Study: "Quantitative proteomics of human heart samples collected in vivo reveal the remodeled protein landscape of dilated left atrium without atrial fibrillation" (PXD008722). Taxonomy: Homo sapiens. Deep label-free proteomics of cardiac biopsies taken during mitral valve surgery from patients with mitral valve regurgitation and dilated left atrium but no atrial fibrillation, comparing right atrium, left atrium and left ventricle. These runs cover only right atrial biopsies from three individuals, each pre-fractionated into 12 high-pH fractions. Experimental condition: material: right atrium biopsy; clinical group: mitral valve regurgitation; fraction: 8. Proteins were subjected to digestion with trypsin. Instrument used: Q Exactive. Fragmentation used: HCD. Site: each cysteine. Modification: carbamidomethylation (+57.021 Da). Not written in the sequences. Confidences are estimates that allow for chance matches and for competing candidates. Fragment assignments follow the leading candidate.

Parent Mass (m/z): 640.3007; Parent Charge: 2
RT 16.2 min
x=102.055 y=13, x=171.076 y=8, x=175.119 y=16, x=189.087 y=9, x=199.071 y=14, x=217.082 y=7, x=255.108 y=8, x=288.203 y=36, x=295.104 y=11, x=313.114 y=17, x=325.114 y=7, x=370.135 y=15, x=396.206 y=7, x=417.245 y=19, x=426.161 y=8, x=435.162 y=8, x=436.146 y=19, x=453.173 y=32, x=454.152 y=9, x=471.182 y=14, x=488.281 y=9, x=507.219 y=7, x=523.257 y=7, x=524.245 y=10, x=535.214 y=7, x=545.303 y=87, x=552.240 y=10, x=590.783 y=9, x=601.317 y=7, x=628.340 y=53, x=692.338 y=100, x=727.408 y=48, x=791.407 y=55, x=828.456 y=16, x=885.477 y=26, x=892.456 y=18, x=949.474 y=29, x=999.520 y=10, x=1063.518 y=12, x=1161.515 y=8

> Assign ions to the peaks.
175.119 is y1 +R | 288.203 is y2 +L | 417.245 is y3 +E | 488.281 is y4 +A | 545.303 is y5 +G | 692.338 is y6 +M(ox) | 791.407 is y7 +V | 396.206 is y7²⁺ | 892.456 is y8 +T | 949.474 is y9 +G | 1063.518 is y10 +N | 217.082 is b2 +ES | 628.340 is y6-CH4SO | 727.408 is y7-CH4SO | 828.456 is y8-CH4SO | 885.477 is y9-CH4SO | 999.520 is y10-CH4SO | 523.257 is y10-H2O²⁺ | 199.071 is b2-H2O | 313.114 is b3-H2O | 370.135 is b4-H2O | 471.182 is b5-H2O | 102.055 is a1 | 189.087 is a2

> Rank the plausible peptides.
  ESNGTVM(ox)GAELR: firm, 99%

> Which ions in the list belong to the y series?
y1, y2, y3, y4, y5, y6, y7, y8, y9 and y10.